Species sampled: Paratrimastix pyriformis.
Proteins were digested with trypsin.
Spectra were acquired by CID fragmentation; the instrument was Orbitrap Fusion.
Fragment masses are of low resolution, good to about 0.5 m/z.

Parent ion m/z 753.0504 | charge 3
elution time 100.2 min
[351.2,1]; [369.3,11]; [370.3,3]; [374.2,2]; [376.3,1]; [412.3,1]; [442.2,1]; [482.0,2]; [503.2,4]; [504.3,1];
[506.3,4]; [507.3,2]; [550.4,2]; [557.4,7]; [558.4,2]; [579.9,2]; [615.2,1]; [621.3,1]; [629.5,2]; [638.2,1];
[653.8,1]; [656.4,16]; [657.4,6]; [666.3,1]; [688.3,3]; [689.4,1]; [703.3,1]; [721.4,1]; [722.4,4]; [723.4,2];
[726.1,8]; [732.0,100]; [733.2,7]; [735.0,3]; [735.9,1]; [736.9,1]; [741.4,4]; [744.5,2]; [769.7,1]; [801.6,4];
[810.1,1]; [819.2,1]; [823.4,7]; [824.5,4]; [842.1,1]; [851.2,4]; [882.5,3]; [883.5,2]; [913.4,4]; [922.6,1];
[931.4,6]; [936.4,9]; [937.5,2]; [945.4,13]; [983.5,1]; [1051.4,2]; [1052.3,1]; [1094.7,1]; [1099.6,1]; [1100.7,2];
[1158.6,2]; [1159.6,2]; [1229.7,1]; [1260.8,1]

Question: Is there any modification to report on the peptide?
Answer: Yes, as follows: a TMT 6/10/11-plex tag on the N-terminus and oxidation on M7.

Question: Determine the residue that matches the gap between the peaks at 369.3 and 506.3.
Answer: They sit 137.0 apart, and that matches histidine (H) (residue mass 137.1).

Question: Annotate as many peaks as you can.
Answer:
y3	369.3
y4	506.3
y6	722.4
y7	823.4
y8	936.4
y9(2+)	550.4
y11(2+)	688.3
y13(2+)	801.6
y14(2+)	851.2
b3	557.4
b4	656.4
b6	882.5
b8	1158.6
b14(2+)	945.4
y3 iso1	370.3
b3 iso1	558.4
b4 iso1	657.4
y6 iso1	723.4
y7 iso1	824.5
b6 iso1	883.5
y8 iso1	937.5

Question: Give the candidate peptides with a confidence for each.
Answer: [+229.1629]-LVDVPEM[+15.9949]EYLTTDHPPR
Confidence: 99%

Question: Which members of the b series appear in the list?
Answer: b3, b4, b6, b8 and b14.

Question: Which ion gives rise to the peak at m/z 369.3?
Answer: The peak at m/z 369.3 comes from y3, that is, the last 3 residues (PPR), charge 1+.

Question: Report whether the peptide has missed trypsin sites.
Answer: It has none.